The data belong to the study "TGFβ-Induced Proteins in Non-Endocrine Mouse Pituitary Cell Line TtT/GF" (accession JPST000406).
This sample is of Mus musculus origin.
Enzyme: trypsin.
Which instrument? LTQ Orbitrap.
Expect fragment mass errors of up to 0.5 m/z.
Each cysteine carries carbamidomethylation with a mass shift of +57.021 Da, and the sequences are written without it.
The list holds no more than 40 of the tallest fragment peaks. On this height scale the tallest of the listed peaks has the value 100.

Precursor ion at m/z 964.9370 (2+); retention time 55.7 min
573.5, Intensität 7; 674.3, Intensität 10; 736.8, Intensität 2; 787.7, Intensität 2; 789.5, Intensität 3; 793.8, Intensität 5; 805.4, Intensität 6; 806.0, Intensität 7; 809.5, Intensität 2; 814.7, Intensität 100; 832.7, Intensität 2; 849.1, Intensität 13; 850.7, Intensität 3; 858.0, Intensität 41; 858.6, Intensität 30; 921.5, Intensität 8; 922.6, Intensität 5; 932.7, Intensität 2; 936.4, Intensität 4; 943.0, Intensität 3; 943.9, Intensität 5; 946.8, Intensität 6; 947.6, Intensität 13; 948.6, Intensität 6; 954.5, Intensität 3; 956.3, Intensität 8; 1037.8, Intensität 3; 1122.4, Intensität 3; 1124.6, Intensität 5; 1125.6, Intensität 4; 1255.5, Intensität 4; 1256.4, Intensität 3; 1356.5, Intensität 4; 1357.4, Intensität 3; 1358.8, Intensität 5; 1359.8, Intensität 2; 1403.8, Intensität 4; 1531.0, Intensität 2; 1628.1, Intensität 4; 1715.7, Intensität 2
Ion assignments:
  573.5 y4
  674.3 y5 +T
  789.5 y6 +D
  936.4 y7 +F
  1124.6 y9 +ST
  1358.8 y11 +SF
  814.7 y14^2 +PGD
  858.0 y15^2 +S
  805.4 b8
  1255.5 b12
  1356.5 b13 +T
  849.1 y15-H2O^2
  1122.4 b11-H2O
  1256.4 b12 13C
  1357.4 b13 13C
  1359.8 y11 13C
Possible peptides:
#1 TLSPGDSFSTFDTPYCK[+6.0201] 99%
Modifications: a heavy SILAC label on K17 | Elemental formula: C79[13C]6H123N19O30S | Calculated monoisotopic mass: 1927.8605 Da | Precursor mass error: -0.6 ppm | Protein: Omega-amidase NIT2 (Nit2, Q9JHW2) | Residues: 131-147 | Observed mass: 1927.859 Da